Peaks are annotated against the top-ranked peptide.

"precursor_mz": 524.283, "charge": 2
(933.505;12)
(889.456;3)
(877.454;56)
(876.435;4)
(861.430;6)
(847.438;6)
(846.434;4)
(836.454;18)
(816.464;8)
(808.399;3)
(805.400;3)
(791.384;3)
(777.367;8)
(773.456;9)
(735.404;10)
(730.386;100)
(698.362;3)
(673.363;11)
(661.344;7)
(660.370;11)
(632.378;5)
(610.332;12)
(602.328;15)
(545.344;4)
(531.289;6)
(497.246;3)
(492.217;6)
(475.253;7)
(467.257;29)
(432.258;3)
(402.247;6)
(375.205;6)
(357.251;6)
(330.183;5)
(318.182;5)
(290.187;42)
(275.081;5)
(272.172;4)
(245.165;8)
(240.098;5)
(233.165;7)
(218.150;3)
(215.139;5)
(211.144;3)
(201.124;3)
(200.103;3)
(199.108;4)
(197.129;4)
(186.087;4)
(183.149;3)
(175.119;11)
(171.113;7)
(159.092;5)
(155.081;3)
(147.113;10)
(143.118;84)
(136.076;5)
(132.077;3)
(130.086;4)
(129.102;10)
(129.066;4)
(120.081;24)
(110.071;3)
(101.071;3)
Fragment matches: 175.12 (y1 +R); 402.25 (y3 +VQ); 531.29 (y4 +E); 602.33 (y5 +A); 673.36 (y6 +A); 730.39 (y7 +G); 877.45 (y8 +F); 171.11 (b1 +[Carbamidomethyl]-L); 318.18 (b2 +F); 375.21 (b3 +G); 143.12 (a1); 290.19 (a2); 129.07 (int. GA); 200.10 (int. GAA); 101.07 (imm Q); 120.08 (imm F)
Best candidate: [Carbamidomethyl]-LFGAAEVQR (prob. 0.85); alternatively anything else (prob. 0.15)
Intensity explained: 56%
Protein: Spectrin alpha chain, non-erythrocytic 1 (SPTAN1, Q13813)
Location: 251-259
Protein's organism: Homo sapiens
Neutral mass: 1046.551 Da

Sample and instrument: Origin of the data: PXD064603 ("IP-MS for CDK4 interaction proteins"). This sample is of Homo sapiens origin. Peptides were produced with trypsin as the protease. Precursors were fragmented using HCD; instrument: Orbitrap Fusion Lumos.